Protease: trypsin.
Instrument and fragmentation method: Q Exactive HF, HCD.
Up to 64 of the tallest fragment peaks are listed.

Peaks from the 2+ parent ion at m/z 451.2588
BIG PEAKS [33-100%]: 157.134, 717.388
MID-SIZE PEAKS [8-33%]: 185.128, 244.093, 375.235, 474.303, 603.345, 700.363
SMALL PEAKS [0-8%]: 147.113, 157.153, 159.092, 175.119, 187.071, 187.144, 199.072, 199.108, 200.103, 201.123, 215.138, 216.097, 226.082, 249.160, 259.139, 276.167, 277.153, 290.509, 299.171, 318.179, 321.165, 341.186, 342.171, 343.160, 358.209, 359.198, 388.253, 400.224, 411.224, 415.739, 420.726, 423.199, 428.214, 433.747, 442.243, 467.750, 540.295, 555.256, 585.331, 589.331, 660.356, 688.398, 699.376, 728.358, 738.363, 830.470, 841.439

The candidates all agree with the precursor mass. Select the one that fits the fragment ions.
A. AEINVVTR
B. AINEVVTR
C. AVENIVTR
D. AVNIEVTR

The answer is B, AINEVVTR.

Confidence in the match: secure, 99%
Identified fragments: a2 157.13 | y1 175.12 | b2 185.13 | int. VT 201.12 | int. NE-CO 216.10 | int. NE-H2O 226.08 | int. NE 244.09 | y2-NH3 259.14 | y2 276.17 | b3 299.17 | int. NEV 343.16 | y3-NH3 358.21 | y6++ 359.20 | y3 375.24 | y7++ 415.74 | b4 428.21 | y4 474.30 | y5-H2O 585.33 | y5 603.35 | y6-H2O 699.38 | y6-NH3 700.36 | y6 717.39 | y7 830.47